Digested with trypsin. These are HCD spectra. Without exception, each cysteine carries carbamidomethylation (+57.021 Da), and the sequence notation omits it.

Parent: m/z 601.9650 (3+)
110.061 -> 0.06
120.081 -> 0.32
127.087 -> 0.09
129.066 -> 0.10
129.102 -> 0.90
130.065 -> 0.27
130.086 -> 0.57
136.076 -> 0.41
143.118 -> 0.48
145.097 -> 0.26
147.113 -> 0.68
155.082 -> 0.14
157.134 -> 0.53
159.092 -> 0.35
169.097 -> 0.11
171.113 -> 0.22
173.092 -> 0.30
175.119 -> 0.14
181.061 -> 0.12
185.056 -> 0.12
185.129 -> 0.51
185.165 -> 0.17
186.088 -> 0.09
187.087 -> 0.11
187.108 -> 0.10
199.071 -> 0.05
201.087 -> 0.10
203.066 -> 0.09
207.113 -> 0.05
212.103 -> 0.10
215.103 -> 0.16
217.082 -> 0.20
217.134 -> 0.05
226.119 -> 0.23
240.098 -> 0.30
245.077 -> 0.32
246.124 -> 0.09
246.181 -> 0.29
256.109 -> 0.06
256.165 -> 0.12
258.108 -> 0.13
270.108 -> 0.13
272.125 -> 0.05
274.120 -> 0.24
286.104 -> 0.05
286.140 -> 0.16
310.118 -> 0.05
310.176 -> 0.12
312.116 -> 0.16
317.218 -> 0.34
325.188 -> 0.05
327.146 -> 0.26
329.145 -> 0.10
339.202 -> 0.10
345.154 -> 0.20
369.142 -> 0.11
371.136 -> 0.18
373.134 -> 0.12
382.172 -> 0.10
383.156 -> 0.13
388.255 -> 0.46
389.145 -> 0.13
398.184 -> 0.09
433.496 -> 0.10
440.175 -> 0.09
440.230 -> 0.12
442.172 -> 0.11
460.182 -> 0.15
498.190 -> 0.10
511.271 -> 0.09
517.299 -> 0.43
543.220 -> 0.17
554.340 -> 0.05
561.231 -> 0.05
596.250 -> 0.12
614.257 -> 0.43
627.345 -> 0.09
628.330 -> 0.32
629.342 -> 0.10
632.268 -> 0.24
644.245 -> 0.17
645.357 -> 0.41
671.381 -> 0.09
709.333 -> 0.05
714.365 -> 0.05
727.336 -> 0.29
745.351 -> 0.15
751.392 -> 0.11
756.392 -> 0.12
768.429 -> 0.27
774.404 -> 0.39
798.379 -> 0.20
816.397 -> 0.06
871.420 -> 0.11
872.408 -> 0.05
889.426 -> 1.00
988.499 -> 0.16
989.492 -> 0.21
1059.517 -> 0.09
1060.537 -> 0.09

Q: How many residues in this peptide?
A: Residue count: 17.

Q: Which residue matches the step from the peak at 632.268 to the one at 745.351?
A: The spacing comes out at 113.083. That corresponds to leucine or isoleucine (L/I), residue mass 113.084.

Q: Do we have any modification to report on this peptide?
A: None to report.

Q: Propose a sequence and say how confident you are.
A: ATDSWALAVDEQEAAVK, probability 99%

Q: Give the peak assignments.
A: y1-H2O at 129.102, y1-NH3 at 130.086, int. AV-CO at 143.118, a2 at 145.097, y1 at 147.113, b2-H2O at 155.082, int. AL-CO at 157.134, imm. W at 159.092, int. AV at 171.113, b2 at 173.092, int. DS-H2O at 185.056, int. AL at 185.129, int. VD-CO at 187.108, int. TD-H2O at 199.071, int. EA at 201.087, int. DS at 203.066, int. VD at 215.103, int. TD at 217.082, int. EQ-H2O at 240.098, int. DE at 245.077, int. SW-CO at 246.124, y2 at 246.181, int. SW-H2O at 256.109, int. ALA at 256.165, int. EQ at 258.108, b3-H2O at 270.108, int. EAA at 272.125, int. SW at 274.120, int. AVD at 286.140, y3 at 317.218, int. SWA-H2O at 327.146, int. QEA at 329.145, int. SWA at 345.154, int. DSW-H2O at 371.136, int. DEQ at 373.134, y4 at 388.255, int. DSW at 389.145, int. DSWA at 460.182, y5 at 517.299, b5-H2O at 543.220, b5 at 561.231, b6-H2O at 614.257, y6-H2O at 627.345, y6-NH3 at 628.330, b6 at 632.268, y6 at 645.357, b7-H2O at 727.336, b7 at 745.351, y7-H2O at 756.392, y7 at 774.404, b8-H2O at 798.379, b8 at 816.397, y8-H2O at 871.420, y8-NH3 at 872.408, y8 at 889.426, y9 at 988.499

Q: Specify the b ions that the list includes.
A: b2, b5, b6, b7 and b8.